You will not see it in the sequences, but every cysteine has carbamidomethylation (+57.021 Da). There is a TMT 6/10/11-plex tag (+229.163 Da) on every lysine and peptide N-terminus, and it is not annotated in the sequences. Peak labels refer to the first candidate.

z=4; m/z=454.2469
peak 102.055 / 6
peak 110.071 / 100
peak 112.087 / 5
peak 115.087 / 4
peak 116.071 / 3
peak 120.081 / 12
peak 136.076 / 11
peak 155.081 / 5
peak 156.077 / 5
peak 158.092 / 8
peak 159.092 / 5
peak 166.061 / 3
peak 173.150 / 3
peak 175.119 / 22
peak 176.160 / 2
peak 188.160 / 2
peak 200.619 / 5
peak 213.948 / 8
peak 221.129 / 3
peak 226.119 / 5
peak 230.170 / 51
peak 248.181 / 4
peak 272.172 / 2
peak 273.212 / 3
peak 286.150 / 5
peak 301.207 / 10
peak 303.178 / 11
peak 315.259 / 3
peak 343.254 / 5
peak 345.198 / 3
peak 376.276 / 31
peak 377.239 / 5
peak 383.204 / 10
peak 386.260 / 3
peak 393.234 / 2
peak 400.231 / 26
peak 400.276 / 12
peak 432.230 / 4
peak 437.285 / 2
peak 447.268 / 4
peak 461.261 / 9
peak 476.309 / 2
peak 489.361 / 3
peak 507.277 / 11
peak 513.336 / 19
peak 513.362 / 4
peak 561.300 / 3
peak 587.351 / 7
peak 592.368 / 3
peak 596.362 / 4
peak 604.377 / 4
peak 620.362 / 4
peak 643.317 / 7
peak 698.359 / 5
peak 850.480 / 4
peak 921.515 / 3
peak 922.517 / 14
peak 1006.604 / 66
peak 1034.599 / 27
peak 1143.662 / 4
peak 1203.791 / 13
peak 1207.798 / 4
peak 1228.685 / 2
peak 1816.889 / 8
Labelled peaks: y1 at 175.12; y3 at 303.18; y4 at 400.23; y4^2 at 200.62; y7 at 643.32; b1 at 301.21; b3 at 604.38; b6 at 921.52; b6^2 at 461.26; b7 at 1034.60; b9 at 1228.69; y1-NH3 at 158.09; y3-NH3 at 286.15; y4-NH3 at 383.20; b3-NH3 at 587.35; a1 at 273.21; a7 at 1006.60; int PG at 155.08; int PGA at 226.12; imm(E) at 102.06; imm(H) at 110.07; imm(R-NH3) at 112.09; imm(F) at 120.08; imm(Y) at 136.08; tag ion at 230.17
Plausible peptides: {"AFRPYGLHGGEPGAR": "99%"}
Modified residues: only the fixed ones; Chemical formula: C79[13C]4H125N24[15N]O21; Monoisotopic mass: 1812.9586 Da; Mass error: -0.1 ppm; Explained intensity: 65%; Backbone bonds with an ion: 9 of 14; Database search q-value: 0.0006; Protein match: 5-oxoprolinase (OPLAH, O14841); Location: 1200-1214; Taxon: Homo sapiens; Observed mass: 1812.958 Da

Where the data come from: Species: Homo sapiens. Recorded for this sample: material: esophageal biopsy; multiplexed: Barrett's esophagus, paired adjacent normal and non-Barrett's control biopsies. Enzymatic digestion was performed using trypsin. Analysis was carried out on Q Exactive HF-X. These are deconvoluted peaks, so an ion of higher charge, the precursor included, can appear at its 1+ m/z.